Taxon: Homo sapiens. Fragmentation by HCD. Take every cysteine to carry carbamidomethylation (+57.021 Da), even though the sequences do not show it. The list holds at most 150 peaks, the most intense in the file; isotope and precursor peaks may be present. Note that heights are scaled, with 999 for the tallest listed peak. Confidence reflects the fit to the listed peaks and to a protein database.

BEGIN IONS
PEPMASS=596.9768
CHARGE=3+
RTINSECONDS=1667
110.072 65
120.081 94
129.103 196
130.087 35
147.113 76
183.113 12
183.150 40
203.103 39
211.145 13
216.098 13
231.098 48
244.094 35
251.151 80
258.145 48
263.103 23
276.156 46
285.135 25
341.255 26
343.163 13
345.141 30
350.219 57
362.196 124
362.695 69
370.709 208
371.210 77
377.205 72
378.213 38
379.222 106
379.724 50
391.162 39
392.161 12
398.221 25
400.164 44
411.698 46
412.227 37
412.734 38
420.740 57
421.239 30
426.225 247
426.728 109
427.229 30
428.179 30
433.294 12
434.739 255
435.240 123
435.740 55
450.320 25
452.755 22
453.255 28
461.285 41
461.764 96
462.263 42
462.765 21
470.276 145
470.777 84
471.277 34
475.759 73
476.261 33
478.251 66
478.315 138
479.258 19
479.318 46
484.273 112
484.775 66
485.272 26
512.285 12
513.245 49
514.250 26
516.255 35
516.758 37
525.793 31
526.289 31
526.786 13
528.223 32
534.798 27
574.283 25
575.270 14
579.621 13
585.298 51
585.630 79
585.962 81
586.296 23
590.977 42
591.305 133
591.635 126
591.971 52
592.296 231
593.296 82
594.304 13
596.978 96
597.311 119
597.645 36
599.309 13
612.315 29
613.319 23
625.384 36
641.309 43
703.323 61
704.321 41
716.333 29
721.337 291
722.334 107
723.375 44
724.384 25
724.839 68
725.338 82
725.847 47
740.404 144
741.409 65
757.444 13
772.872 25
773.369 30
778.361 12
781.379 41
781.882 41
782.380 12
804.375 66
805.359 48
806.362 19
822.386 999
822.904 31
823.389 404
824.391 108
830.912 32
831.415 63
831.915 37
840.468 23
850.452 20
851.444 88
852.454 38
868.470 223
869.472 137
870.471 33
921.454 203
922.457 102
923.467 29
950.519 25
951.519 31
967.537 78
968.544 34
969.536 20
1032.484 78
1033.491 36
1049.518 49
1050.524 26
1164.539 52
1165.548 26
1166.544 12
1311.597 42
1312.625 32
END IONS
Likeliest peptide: KVLHFDQVTENTTEK (confident, 99%)
PTMs: none; Calculated mass: 1787.9054 Da; Precursor error: +1.8 ppm; Protein's organism: Homo sapiens
Annotation:
147.113 y1 +K
276.156 y2 +E
377.205 y3 +T
478.251 y4 +T
592.296 y5 +N
721.337 y6 +E
822.386 y7 +T
411.698 y7 2+
921.454 y8 +V
1049.518 y9 +Q
1164.539 y10 +D
1311.597 y11 +F
724.839 y12 2+ +H
781.379 y13 2+ +L
830.912 y14 2+ +V
341.255 b3 +KVL
478.315 b4 +H
625.384 b5 +F
740.404 b6 +D
370.709 b6 2+
868.470 b7 +Q
434.739 b7 2+
967.537 b8 +V
484.273 b8 2+
534.798 b9 2+ +T
129.103 y1-H2O
130.087 y1-NH3
258.145 y2-H2O
574.283 y5-H2O
575.270 y5-NH3
703.323 y6-H2O
804.375 y7-H2O
805.359 y7-NH3
1032.484 y9-NH3
516.255 y9-H2O 2+
772.872 y13-NH3 2+
211.145 b2-NH3
461.285 b4-NH3
362.196 b6-NH3 2+
850.452 b7-H2O
851.444 b7-NH3
426.225 b7-NH3 2+
950.519 b8-NH3
475.759 b8-NH3 2+
525.793 b9-H2O 2+
450.320 a4
590.977 p-H2O 3+
591.305 p-NH3 3+
596.978 p 3+
203.103 internal-TT
216.098 internal-NT
231.098 internal-TE
244.094 internal-DQ
251.151 internal-LH
263.103 internal-FD
285.135 internal-HF
343.163 internal-DQV
345.141 internal-TEN
350.219 internal-VLH
391.162 internal-FDQ
398.221 internal-LHF
400.164 internal-HFD
513.245 internal-LHFD
528.223 internal-HFDQ
110.072 Imm-H
120.081 Imm-F
362.695 b6-NH3 2+ isotope
371.210 b6 2+ isotope
426.728 b7-NH3 2+ isotope
427.229 b7-NH3 2+ 2nd isotope
435.240 b7 2+ isotope
435.740 b7 2+ 2nd isotope
476.261 b8-NH3 2+ isotope
479.258 y4 isotope
479.318 b4 isotope
484.775 b8 2+ isotope
485.272 b8 2+ 2nd isotope
514.250 internal-LHFD isotope
516.758 y9-H2O 2+ isotope
591.635 p-NH3 3+ isotope
591.971 p-NH3 3+ 2nd isotope
593.296 y5 isotope
594.304 y5 2nd isotope
597.311 p 3+ isotope
597.645 p 3+ 2nd isotope
704.321 y6-H2O isotope
722.334 y6 isotope
725.338 y12 2+ isotope
741.409 b6 isotope
773.369 y13-NH3 2+ isotope
781.882 y13 2+ isotope
782.380 y13 2+ 2nd isotope
806.362 y7-NH3 isotope
823.389 y7 isotope
824.391 y7 2nd isotope
831.415 y14 2+ isotope
831.915 y14 2+ 2nd isotope
852.454 b7-NH3 isotope
869.472 b7 isotope
870.471 b7 2nd isotope
922.457 y8 isotope
923.467 y8 2nd isotope
968.544 b8 isotope
1033.491 y9-NH3 isotope
1050.524 y9 isotope
1165.548 y10 isotope
1166.544 y10 2nd isotope